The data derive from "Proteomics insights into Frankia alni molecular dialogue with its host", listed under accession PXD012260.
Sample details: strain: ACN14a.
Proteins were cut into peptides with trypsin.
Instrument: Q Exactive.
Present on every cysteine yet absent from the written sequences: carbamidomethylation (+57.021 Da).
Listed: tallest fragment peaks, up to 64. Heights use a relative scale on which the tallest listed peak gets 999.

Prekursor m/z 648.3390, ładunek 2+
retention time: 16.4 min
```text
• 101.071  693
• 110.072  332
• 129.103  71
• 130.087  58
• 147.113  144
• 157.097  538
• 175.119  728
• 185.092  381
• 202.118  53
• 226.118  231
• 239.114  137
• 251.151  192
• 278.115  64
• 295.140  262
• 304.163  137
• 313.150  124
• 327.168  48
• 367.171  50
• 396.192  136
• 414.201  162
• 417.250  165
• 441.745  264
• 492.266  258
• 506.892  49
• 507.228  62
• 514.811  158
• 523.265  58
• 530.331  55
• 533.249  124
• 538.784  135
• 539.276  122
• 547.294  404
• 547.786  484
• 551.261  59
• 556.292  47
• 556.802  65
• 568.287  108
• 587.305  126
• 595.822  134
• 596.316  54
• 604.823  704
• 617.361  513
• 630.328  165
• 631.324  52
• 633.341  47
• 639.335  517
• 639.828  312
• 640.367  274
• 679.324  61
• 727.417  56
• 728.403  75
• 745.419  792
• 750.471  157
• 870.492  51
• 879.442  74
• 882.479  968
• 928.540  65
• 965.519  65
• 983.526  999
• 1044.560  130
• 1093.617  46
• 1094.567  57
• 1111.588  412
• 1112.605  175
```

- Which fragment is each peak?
  175.119  y1
304.163  y2
417.250  y3
530.331  y4
617.361  y5
745.419  y6
882.479  y7
441.745  y7 2+
983.526  y8
492.266  y8 2+
1111.588  y9
556.292  y9 2+
604.823  y10 2+
185.092  b2
313.150  b3
414.201  b4
551.261  b5
679.324  b6
879.442  b8
727.417  y6-H2O
728.403  y6-NH3
965.519  y8-H2O
1094.567  y9-NH3
547.294  y9-H2O 2+
547.786  y9-NH3 2+
595.822  y10-H2O 2+
596.316  y10-NH3 2+
295.140  b3-H2O
396.192  b4-H2O
533.249  b5-H2O
157.097  a2
523.265  a5
639.335  precursor-H2O 2+
639.828  precursor-NH3 2+
226.118  int. PQ
239.114  int. TH
327.168  int. PQT
367.171  int. QTH
101.071  immonium Q
110.072  immonium H

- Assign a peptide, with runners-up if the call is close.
    SPQTHQSLIER - 99%

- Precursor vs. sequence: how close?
  Using the theoretical m/z of 648.3388, one obtains an error of +0.4 ppm.